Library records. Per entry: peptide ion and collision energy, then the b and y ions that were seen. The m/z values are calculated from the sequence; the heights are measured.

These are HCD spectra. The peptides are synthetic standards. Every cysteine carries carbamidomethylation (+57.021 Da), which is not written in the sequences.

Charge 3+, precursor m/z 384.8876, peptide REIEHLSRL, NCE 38
• 132.102 5 "y1"
• 286.151 47 "b2"
• 288.203 5 "y2"
• 313.193 8 "y5²⁺"
• 333.172 5 "b5²⁺"
• 375.235 100 "y3"
• 399.235 29 "b3"
• 488.319 57 "y4"
• 528.278 67 "b4"
• 625.378 8 "y5"
• 665.337 7 "b5"
• 754.421 4 "y6"

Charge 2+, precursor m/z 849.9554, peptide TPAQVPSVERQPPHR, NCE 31
• 175.119 100 "y1"
• 270.145 11 "b3"
• 398.203 57 "b4"
• 497.272 55 "b5"
• 506.283 69 "y4"
• 601.823 44 "y10²⁺"
• 634.342 19 "y5"
• 651.357 8 "y11²⁺"
• 750.905 28 "y13²⁺"
• 790.443 43 "y6"
• 799.432 32 "y14²⁺"
• 909.468 16 "b9"
• 1193.627 41 "b11"
• 1202.639 35 "y10"
• 1524.792 61 "b14"

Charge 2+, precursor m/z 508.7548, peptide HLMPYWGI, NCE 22
• 132.102 54 "y1"
• 189.123 100 "y2"
• 251.150 9 "b2"
• 321.657 4 "b5²⁺"
• 375.203 30 "y3"
• 382.191 21 "b3"
• 414.697 14 "b6²⁺"
• 443.207 13 "b7²⁺"
• 635.319 7 "y5"
• 642.307 71 "b5"
• 828.386 90 "b6"
• 885.408 53 "b7"

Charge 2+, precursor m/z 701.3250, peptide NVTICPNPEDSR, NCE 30
• 175.119 9 "y1"
• 214.119 41 "b2"
• 262.151 24 "y2"
• 315.166 22 "b3"
• 377.178 4 "y3"
• 407.688 3 "y7²⁺"
• 428.250 4 "b4"
• 487.703 18 "y8²⁺"
• 588.281 5 "b5"
• 594.769 1 "y10²⁺"
• 603.273 16 "y5"
• 717.316 8 "y6"
• 814.369 100 "y7"
• 974.400 85 "y8"
• 1087.484 32 "y9"
• 1188.531 46 "y10"

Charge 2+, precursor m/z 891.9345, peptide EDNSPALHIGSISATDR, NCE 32
• 175.119 25 "y1"
• 245.077 5 "b2"
• 290.146 2 "y2"
• 359.120 5 "b3"
• 391.194 5 "y3"
• 446.152 11 "b4"
• 462.231 4 "y4"
• 528.775 22 "y10²⁺"
• 549.263 16 "y5"
• 585.317 6 "y11²⁺"
• 614.242 6 "b6"
• 620.836 2 "y12²⁺"
• 662.347 8 "y6"
• 669.362 46 "y13²⁺"
• 712.878 11 "y14²⁺"
• 727.326 6 "b7"
• 749.379 12 "y7"
• 769.900 17 "y15²⁺"
• 806.400 100 "y8"
• 827.413 5 "y16²⁺"
• 864.385 27 "b8"
• 919.484 74 "y9"
• 977.469 10 "b9"
• 1034.490 3 "b10"
• 1056.543 84 "y10"
• 1169.627 22 "y11"
• 1234.606 2 "b12"
• 1240.664 13 "y12"
• 1337.717 35 "y13"
• 1424.749 4 "y14"
• 1608.750 3 "b16"

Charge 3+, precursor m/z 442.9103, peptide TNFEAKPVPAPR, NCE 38
• 175.119 10 "y1"
• 216.098 20 "b2"
• 220.634 8 "y4²⁺"
• 272.172 18 "y2"
• 318.695 2 "y6²⁺"
• 343.209 11 "y3"
• 363.166 2 "b3"
• 382.742 2 "y7²⁺"
• 440.262 100 "y4"
• 482.782 1 "y9²⁺"
• 492.209 1 "b4"
• 539.330 6 "y5"
• 556.317 1 "y10²⁺"
• 563.246 1 "b5"
• 636.383 93 "y6"
• 764.478 4 "y7"
• 788.394 1 "b7"
• 835.515 7 "y8"
• 964.557 2 "y9"

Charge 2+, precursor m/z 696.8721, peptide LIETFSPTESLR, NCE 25
• 175.119 4 "y1"
• 227.175 64 "b2"
• 288.203 2 "y2"
• 351.693 7 "y6²⁺"
• 356.218 22 "b3"
• 375.235 7 "y3"
• 395.209 3 "y7²⁺"
• 457.266 14 "b4"
• 468.743 2 "y8²⁺"
• 504.278 2 "y4"
• 519.267 2 "y9²⁺"
• 583.788 11 "y10²⁺"
• 604.334 8 "b5"
• 605.325 3 "y5"
• 640.330 3 "y11²⁺"
• 691.366 6 "b6"
• 702.378 78 "y6"
• 789.410 100 "y7"
• 889.467 1 "b8"
• 936.479 51 "y8"
• 1018.509 1 "b9"
• 1037.526 61 "y9"
• 1166.569 95 "y10"
• 1279.653 2 "y11"

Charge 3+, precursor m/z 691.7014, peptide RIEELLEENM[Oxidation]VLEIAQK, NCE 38
• 147.113 23 "y1"
• 270.192 4 "b2"
• 275.171 19 "y2"
• 321.184 1 "b5²⁺"
• 346.208 47 "y3"
• 377.727 1 "b6²⁺"
• 399.235 12 "b3"
• 459.293 32 "y4"
• 506.769 1 "b8²⁺"
• 528.278 64 "b4"
• 563.791 1 "b9²⁺"
• 588.335 32 "y5"
• 637.308 20 "b10²⁺"
• 641.362 100 "b5"
• 701.419 52 "y6"
• 754.446 68 "b6"
• 800.488 24 "y7"
• 883.488 59 "b7"
• 947.523 4 "y8"
• 1012.531 30 "b8"
• 1061.566 2 "y9"
• 1126.574 21 "b9"
• 1273.609 5 "b10"

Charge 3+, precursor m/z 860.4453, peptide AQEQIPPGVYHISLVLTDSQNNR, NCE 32
• 175.119 3 "y1"
• 200.103 20 "b2"
• 329.146 8 "b3"
• 403.205 1 "y3"
• 457.204 11 "b4"
• 570.288 9 "b5"
• 618.295 14 "y5"
• 667.341 4 "b6"
• 667.349 4 "b12²⁺"
• 733.322 3 "y6"
• 748.894 2 "y13²⁺"
• 764.394 7 "b7"
• 834.370 8 "y7"
• 908.471 4 "y16²⁺"
• 947.454 10 "y8"
• 956.997 9 "y17²⁺"
• 1005.524 100 "y18²⁺"
• 1046.522 7 "y9"
• 1062.066 2 "y19²⁺"
• 1159.607 3 "y10"
• 1246.639 13 "y11"
• 1359.723 7 "y12"
• 1496.782 4 "y13"
• 1659.845 2 "y14"
• 1912.988 1 "y17"

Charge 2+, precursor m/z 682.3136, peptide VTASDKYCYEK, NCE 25
• 147.113 21 "y1"
• 201.123 34 "b2"
• 276.155 9 "y2"
• 359.193 5 "b4"
• 439.219 6 "y3"
• 445.707 3 "y6²⁺"
• 474.219 10 "b5"
• 546.737 17 "y8²⁺"
• 582.255 74 "y9²⁺"
• 599.249 10 "y4"
• 602.314 6 "b6"
• 632.779 100 "y10²⁺"
• 762.313 14 "y5"
• 765.378 5 "b7"
• 890.408 15 "y6"
• 925.408 6 "b8"
• 1005.435 13 "y7"
• 1088.472 8 "b9"
• 1092.467 31 "y8"
• 1163.504 51 "y9"
• 1217.514 16 "b10"
• 1264.551 7 "y10"

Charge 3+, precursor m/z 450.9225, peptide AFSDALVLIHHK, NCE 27
• 147.113 6 "y1"
• 219.113 25 "b2"
• 267.661 1 "y4²⁺"
• 284.172 22 "y2"
• 306.145 2 "b3"
• 324.203 4 "y5²⁺"
• 373.737 6 "y6²⁺"
• 421.172 3 "b4"
• 421.231 28 "y3"
• 430.279 9 "y7²⁺"
• 465.798 18 "y8²⁺"
• 492.209 2 "b5"
• 523.311 13 "y9²⁺"
• 534.315 25 "y4"
• 566.827 100 "y10²⁺"
• 605.293 2 "b6"
• 640.362 16 "y11²⁺"
• 647.399 57 "y5"
• 704.361 1 "b7"
• 746.467 49 "y6"
• 859.551 14 "y7"
• 930.588 7 "y8"
• 1045.615 2 "y9"
• 1132.647 1 "y10"

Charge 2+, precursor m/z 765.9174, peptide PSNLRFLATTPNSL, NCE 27
• 132.102 1 "y1"
• 185.092 3 "b2"
• 219.134 7 "y2"
• 299.135 20 "b3"
• 333.177 4 "y3"
• 412.219 14 "b4"
• 414.740 1 "b7²⁺"
• 430.230 100 "y4"
• 450.259 2 "b8²⁺"
• 500.782 2 "b9²⁺"
• 531.277 21 "y5"
• 551.306 4 "b10²⁺"
• 568.320 5 "b5"
• 599.833 3 "b11²⁺"
• 632.325 3 "y6"
• 656.854 11 "b12²⁺"
• 700.370 15 "b13²⁺"
• 703.362 6 "y7"
• 715.389 3 "b6"
• 816.446 1 "y8"
• 828.473 19 "b7"
• 899.510 22 "b8"
• 963.515 1 "y9"
• 1000.557 23 "b9"
• 1101.605 87 "b10"
• 1119.616 2 "y10"
• 1232.700 1 "y11"
• 1312.701 5 "b12"
• 1346.743 2 "y12"
• 1399.733 1 "b13"
• 1433.775 1 "y13"

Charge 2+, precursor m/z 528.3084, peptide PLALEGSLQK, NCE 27
• 147.113 6 "y1"
• 211.144 45 "b2"
• 275.171 4 "y2"
• 282.181 30 "b3"
• 387.721 1 "y7²⁺"
• 388.255 2 "y3"
• 395.265 8 "b4"
• 423.240 1 "y8²⁺"
• 475.287 2 "y4"
• 479.782 2 "y9²⁺"
• 524.308 7 "b5"
• 532.309 20 "y5"
• 581.329 1 "b6"
• 661.352 27 "y6"
• 668.361 3 "b7"
• 774.436 28 "y7"
• 781.445 2 "b8"
• 845.473 100 "y8"
• 909.504 3 "b9"
• 958.557 24 "y9"

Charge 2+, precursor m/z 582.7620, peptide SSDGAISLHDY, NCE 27
• 175.071 49 "b2"
• 182.081 3 "y1"
• 290.098 15 "b3"
• 297.108 6 "y2"
• 347.120 13 "b4"
• 374.187 3 "y6²⁺"
• 409.706 1 "y7²⁺"
• 418.157 37 "b5"
• 434.167 68 "y3"
• 438.217 1 "y8²⁺"
• 492.225 1 "b10²⁺"
• 495.730 1 "y9²⁺"
• 531.241 8 "b6"
• 539.246 2 "y10²⁺"
• 547.251 18 "y4"
• 618.273 1 "b7"
• 634.283 100 "y5"
• 747.367 77 "y6"
• 818.404 18 "y7"
• 868.416 2 "b9"
• 875.426 42 "y8"
• 983.443 1 "b10"
• 990.453 48 "y9"
• 1077.485 4 "y10"